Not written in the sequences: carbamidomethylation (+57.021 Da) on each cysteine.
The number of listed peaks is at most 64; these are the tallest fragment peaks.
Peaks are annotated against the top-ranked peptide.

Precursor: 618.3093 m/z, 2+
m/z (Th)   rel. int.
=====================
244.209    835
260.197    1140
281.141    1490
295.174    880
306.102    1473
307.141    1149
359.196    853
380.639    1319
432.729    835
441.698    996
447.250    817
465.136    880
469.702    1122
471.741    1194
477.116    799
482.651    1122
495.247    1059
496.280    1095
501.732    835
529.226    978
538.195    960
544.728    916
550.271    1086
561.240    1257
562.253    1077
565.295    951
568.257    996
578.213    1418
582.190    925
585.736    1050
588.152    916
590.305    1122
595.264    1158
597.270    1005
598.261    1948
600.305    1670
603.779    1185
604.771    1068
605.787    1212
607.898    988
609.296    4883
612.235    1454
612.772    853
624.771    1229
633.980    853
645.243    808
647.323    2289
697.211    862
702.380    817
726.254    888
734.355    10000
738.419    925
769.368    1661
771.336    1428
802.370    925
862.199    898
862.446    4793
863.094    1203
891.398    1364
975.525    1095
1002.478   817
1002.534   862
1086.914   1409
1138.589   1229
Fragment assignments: [(590.305, "y5"), (647.323, "y6 +G"), (734.355, "y7 +S"), (862.446, "y8 +K"), (975.525, "y9 +I"), (891.398, "b8")]
Call: EMIKSGMNVAR
Est. probability: 0.99
Competing matches: none
Modified residues: none
Explained intensity: 24%
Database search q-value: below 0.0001
Order taken from the database: E1-M2, M7-N8, V9-R11

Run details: Sample details: organism: Macaca fascicularis; material: sperm. Cleavage enzyme: trypsin. For these measurements the instrument was timsTOF Pro.